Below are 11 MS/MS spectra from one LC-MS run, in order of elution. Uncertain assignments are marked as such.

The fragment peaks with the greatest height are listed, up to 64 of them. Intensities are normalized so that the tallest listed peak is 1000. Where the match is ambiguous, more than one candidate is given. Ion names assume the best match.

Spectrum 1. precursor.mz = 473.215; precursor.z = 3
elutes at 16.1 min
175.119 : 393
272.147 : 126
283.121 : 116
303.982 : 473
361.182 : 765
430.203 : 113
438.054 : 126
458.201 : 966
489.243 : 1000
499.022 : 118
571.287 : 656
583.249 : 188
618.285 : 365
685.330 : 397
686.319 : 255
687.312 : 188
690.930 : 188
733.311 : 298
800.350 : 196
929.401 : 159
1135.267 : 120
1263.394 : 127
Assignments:
  489.243 y4
  458.201 b4
  361.182 y3
  571.287 b5
  685.330 b6
  175.119 y1
  618.285 y5
  733.311 y6
  800.350 b7
  929.401 b8
  430.203 a4
Best hit: DRGELNN(deam)EQGER
P(correct): 0.98

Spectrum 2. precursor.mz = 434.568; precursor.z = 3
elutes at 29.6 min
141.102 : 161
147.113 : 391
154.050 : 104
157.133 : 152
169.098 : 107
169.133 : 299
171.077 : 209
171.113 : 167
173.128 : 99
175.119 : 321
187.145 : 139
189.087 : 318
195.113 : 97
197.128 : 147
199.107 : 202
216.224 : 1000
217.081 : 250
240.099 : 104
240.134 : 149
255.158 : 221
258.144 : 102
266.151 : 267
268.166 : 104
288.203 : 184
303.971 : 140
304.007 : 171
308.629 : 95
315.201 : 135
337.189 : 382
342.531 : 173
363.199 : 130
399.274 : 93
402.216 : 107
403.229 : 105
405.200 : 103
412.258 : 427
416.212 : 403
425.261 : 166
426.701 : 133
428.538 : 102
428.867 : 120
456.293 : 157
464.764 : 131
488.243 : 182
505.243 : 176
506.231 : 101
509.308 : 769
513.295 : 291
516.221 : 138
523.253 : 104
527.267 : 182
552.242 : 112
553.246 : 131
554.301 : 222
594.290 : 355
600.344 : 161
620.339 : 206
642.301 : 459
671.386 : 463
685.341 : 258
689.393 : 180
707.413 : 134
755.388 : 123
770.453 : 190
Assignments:
  509.308 y5
  412.258 y4
  147.113 y1
  337.189 int. PPAA
  594.290 b6
  513.295 y11-H2O 2+
  266.151 int. PPA
  255.158 y5 2+
  689.393 y7-H2O
  505.243 b5-H2O
  240.134 int. PAA
  315.201 y3
  707.413 y7
  464.764 y10-H2O 2+
  523.253 b5
  240.099 b2-H2O
  506.231 b5-NH3
Best hit: QEPPAAPTPPPAK at M+1
P(correct): 0.99

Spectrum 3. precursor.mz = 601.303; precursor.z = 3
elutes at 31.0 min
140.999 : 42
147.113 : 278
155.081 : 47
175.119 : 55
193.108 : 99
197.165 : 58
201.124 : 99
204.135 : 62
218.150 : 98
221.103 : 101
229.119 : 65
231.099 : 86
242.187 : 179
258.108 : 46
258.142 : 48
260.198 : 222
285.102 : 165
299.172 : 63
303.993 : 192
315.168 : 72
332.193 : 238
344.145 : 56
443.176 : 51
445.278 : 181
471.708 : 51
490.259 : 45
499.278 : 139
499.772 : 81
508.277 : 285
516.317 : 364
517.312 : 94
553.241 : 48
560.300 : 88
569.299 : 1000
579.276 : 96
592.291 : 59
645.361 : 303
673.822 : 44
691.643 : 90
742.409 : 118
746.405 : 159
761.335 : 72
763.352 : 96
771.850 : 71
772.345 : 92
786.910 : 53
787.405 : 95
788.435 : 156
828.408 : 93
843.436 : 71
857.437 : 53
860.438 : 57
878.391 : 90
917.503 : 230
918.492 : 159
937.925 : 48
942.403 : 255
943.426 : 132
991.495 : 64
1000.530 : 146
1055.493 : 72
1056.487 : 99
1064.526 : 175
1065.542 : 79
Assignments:
  516.317 y5
  645.361 y6
  147.113 y1
  332.193 y3
  445.278 y4
  242.187 b2
  746.405 y7
  201.124 y2-NH3
  1056.487 b10
  218.150 y2
  579.276 b11 2+
  828.408 b8
  772.345 y15-NH3 2+
  315.168 y3-NH3
  771.850 y15-H2O 2+
  299.172 int. ALN
  860.438 y8
  443.176 int. PTEN(deam)
Best hit: KLPTEN(deam)GSNNTEALNAK
P(correct): 0.90

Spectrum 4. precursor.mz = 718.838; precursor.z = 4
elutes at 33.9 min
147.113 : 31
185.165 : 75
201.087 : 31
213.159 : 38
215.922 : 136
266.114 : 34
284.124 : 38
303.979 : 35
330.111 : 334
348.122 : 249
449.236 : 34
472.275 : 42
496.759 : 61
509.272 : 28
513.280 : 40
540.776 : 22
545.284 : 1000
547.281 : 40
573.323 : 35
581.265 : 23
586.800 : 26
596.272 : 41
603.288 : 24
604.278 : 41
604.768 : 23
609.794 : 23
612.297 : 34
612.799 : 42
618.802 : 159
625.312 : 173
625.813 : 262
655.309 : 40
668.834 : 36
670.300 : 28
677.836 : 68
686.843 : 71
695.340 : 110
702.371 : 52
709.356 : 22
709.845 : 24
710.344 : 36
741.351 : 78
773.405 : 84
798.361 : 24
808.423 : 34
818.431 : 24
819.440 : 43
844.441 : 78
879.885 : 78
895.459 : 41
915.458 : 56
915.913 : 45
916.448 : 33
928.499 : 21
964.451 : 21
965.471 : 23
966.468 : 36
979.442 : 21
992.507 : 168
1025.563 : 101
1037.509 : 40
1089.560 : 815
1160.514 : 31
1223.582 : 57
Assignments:
  773.405 y7
  844.441 y8
  879.885 b17 2+
  702.371 y6
  472.275 y4
  710.344 y20 3+
  573.323 y5
  449.236 y9-H2O 2+
  147.113 y1
  1160.514 b12
  979.442 b19 2+
Best hit: KAEGAGTEEEGTPKEN(deam)EAQAAAETPEVK
P(correct): 0.70

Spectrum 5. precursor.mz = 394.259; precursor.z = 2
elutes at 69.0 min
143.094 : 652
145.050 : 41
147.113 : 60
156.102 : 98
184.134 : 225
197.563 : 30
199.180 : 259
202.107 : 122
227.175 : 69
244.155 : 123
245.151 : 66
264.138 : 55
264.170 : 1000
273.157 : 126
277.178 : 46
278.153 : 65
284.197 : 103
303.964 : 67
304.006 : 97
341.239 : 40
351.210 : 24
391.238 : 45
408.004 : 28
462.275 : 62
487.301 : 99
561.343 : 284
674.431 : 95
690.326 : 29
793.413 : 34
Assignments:
  561.343 y5
  199.180 a2
  284.197 int. IVA
  674.431 y6
  227.175 b2
  278.153 y2
  462.275 y4
  147.113 y1
  391.238 y3
Best hit: LIVALMK
P(correct): 0.99

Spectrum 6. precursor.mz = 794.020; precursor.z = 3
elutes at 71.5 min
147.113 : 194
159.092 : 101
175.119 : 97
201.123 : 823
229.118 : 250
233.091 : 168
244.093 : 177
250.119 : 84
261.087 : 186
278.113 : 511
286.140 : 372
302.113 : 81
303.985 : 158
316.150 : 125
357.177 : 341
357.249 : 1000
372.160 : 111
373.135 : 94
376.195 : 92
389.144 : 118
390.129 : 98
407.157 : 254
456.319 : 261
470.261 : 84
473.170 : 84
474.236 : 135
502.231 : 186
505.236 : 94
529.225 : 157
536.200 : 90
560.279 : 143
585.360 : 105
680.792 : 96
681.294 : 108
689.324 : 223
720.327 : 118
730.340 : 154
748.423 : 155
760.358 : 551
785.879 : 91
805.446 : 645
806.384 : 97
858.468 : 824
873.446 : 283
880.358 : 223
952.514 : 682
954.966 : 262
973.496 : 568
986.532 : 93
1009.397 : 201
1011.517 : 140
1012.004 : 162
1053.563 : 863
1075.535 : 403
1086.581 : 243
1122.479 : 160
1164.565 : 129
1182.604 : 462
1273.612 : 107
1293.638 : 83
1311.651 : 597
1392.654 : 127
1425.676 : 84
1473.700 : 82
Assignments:
  880.358 y8
  1009.397 y9
  1122.479 y10
  529.225 b5
  720.327 y7
  175.119 y1
  505.236 y5
  376.195 y4
Best hit: GEQDVISDGEQVLEC(cam)SQEGSGR at M+1
P(correct): 0.90

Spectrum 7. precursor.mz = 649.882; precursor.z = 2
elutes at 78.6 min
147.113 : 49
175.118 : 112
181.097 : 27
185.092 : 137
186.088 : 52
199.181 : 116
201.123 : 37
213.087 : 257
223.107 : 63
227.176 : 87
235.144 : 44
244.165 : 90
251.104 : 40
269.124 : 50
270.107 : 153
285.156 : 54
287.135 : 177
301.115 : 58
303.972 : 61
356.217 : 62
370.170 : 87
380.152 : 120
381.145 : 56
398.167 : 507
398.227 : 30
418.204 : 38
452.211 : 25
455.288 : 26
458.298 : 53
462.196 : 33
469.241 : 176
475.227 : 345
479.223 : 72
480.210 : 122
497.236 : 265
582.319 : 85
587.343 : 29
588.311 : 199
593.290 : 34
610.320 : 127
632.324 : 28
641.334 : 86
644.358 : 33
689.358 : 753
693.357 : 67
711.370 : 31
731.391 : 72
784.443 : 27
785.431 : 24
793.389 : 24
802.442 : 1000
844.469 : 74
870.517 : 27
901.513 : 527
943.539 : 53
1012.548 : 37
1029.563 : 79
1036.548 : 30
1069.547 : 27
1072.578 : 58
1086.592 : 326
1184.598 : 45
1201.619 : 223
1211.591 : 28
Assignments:
  199.181 a2
  244.165 y2
  227.176 b2
  844.469 y8
  731.391 y7
  356.217 b3
  1072.578 y10
  458.298 y4
  943.539 y9
  147.113 y1
  644.358 y6
  587.343 y5
  455.288 b4
Best hit: LLEVLSGETLPK
P(correct): 0.90

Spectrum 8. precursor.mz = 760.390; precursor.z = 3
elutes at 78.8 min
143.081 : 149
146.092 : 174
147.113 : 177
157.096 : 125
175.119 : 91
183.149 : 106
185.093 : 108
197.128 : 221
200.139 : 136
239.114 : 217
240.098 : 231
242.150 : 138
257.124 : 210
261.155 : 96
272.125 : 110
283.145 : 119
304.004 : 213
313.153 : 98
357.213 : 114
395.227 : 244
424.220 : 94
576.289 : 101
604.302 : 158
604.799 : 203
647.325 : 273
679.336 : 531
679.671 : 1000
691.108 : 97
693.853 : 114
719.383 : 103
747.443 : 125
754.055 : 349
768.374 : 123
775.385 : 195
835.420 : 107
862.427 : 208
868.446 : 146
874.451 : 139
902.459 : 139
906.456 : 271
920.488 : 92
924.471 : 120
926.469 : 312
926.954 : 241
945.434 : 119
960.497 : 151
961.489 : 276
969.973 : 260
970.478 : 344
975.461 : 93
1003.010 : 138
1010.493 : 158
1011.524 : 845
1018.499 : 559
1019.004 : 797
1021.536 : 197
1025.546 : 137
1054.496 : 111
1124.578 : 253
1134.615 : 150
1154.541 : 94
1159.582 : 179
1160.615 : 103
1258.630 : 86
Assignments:
  1011.524 y19 2+
  679.336 b6-H2O
  754.055 parent-H2O 3+
  647.325 y6
  906.456 y17 2+
  240.098 b2-NH3
  239.114 b2-H2O
  257.124 b2
  775.385 y7
  1159.582 y11
  874.451 y8
  1003.010 y19-NH3 2+
  693.853 b13-H2O 2+
  175.119 y1
Best hit: QQPLTELATHGDLVQGAAWSR at M+1
P(correct): 0.90

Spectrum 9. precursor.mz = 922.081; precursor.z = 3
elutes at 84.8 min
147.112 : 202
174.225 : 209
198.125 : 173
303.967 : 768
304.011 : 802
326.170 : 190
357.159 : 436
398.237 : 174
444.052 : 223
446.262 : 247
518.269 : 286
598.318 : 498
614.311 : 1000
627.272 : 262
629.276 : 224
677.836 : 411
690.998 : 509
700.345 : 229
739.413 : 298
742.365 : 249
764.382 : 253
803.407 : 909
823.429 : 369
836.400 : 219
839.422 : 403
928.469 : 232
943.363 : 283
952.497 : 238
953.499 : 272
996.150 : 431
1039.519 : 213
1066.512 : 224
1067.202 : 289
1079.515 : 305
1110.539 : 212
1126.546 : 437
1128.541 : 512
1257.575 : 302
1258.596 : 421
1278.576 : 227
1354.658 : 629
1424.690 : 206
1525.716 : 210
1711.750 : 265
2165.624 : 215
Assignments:
  1354.658 y12
  1126.546 y10
  677.836 y12 2+
  953.499 y8 13C
  446.262 y4
  952.497 y8
  1039.519 y9
  147.112 y1
Best hit: EDNTTYTGPEVSDPMSSTYIEELGK at M+1
P(correct): 0.90

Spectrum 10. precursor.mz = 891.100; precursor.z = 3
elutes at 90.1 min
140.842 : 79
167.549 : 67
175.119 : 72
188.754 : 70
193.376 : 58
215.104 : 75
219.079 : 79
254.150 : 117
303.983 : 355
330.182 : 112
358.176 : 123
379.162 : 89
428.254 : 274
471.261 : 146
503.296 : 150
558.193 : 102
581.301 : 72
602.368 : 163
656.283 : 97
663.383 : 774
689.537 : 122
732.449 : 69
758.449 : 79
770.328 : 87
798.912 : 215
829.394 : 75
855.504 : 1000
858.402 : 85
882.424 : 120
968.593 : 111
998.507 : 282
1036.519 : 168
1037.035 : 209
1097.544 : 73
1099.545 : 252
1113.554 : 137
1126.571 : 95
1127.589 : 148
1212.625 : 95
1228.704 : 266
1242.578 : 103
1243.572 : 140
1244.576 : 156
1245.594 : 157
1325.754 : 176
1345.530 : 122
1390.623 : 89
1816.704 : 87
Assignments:
  855.504 y9
  663.383 y13 2+
  428.254 y9 2+
  1228.704 y12
  1325.754 y13
  602.368 y6
  503.296 y5
  471.261 int. PPYL
  358.176 int. PPY
  1345.530 b13
  254.150 int. PGV
  968.593 y10
  558.193 b6-H2O
  656.283 int. PDNSLE
  758.449 y8
  215.104 int. VD
  175.119 y1
Best hit: GSVDGC(cam)PDNSLENPPYLPGVVGGTLR at M+1
P(correct): 0.90

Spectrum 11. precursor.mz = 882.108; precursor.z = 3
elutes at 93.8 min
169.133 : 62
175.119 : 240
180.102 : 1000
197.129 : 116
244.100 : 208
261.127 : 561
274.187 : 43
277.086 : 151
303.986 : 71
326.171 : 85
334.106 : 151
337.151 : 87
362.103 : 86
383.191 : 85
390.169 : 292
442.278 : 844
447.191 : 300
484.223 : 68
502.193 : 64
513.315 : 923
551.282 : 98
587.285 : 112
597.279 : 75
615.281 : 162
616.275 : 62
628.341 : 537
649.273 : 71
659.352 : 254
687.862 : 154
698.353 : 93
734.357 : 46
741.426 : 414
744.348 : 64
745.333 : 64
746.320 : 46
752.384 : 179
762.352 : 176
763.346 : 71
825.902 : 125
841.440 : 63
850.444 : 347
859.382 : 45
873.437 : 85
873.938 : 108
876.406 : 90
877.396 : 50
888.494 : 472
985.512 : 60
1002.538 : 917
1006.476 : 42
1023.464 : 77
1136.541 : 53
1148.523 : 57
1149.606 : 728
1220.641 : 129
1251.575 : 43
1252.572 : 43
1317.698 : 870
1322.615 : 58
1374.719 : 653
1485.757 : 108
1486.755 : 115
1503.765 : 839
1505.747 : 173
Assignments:
  1317.698 y11
  1374.719 y12
  659.352 y11 2+
  175.119 y1
  687.862 y12 2+
  1220.641 y22 2+
Best hit: DSPRSLTMSGHVGFESLPDQLVNR at M+2
P(correct): 0.25
Other candidates: SGSGTAPFGRGSPTQHPPAHTSRTPR, 0.25
Another sequence also explains some of the peaks.

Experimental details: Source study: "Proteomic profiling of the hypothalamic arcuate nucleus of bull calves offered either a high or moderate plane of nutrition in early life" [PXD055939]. The sample was prepared from Bos taurus. Sample details: material: hypothalamic arcuate nucleus. Digestion enzyme: trypsin. Instrument: Q Exactive HF, HCD.